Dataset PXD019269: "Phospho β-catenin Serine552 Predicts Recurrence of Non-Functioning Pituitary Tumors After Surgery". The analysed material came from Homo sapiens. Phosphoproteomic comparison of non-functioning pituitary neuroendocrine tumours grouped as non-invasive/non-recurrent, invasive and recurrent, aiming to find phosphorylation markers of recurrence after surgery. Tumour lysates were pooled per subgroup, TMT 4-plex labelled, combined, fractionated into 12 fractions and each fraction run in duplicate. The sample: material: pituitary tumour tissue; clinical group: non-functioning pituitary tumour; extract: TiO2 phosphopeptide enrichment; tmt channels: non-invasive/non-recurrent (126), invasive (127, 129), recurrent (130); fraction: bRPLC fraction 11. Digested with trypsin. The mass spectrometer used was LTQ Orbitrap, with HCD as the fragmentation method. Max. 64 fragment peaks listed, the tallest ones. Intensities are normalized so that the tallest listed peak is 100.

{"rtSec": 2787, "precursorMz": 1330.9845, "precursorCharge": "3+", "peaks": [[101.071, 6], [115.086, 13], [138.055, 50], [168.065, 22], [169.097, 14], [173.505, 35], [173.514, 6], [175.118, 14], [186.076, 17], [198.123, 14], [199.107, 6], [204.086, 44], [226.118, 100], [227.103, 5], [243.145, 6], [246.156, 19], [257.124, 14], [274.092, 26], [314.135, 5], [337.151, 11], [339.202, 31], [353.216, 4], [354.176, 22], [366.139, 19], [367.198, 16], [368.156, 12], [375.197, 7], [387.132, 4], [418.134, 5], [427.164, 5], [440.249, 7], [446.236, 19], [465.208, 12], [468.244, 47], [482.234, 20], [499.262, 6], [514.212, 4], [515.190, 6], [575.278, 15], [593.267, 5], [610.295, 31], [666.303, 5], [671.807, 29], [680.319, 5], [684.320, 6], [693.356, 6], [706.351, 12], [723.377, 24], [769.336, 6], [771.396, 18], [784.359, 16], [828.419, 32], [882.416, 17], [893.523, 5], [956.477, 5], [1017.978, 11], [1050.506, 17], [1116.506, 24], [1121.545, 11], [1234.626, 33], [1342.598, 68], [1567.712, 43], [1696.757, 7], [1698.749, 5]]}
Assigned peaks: 175.118 is y1, 246.156 is y2, 375.197 is y3, 446.236 is y4, 575.278 is y5, 771.396 is y7, 828.419 is y8, 956.477 is y9, 1116.506 is y10, 1342.598 is y12, 671.807 is y12++, 1567.712 is y14, 784.359 is y14++, 1696.757 is y15, 1017.978 is y18++, 353.216 is b4, 1121.545 is b12, 1234.626 is b13, 314.135 is int. PTD, 339.202 is int. LPQ, 354.176 is int. PQQ, 367.198 is int. PAPT, 387.132 is int. PEC(cam), 468.244 is int. PQLE, 482.234 is int. PQQQ, 514.212 is int. PTDAE, 515.190 is int. QPEC(cam), 610.295 is int. PQQQQ, 693.356 is int. PQLEPQ, 723.377 is int. PQQQQL, 101.071 is imm(Q)
Peptide: IAPAPTPTDAEGLPQQQQLPQLEPQPEC(cam)QGPVEAEAR - high
Modifications: carbamidomethylation on C28
Monoisotopic mass: 3989.9429 Da
Precursor error: -2.8 ppm
Bonds covered: 16 of 36
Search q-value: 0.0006
From protein: Protein phosphatase 1 regulatory subunit 3F (PPP1R3F, Q6ZSY5)
Species: Homo sapiens
Stretches of unproven order: I1-A4, P5-G12, P14-L19, P20-L22, P24-Q25, P26-E27, P31-V32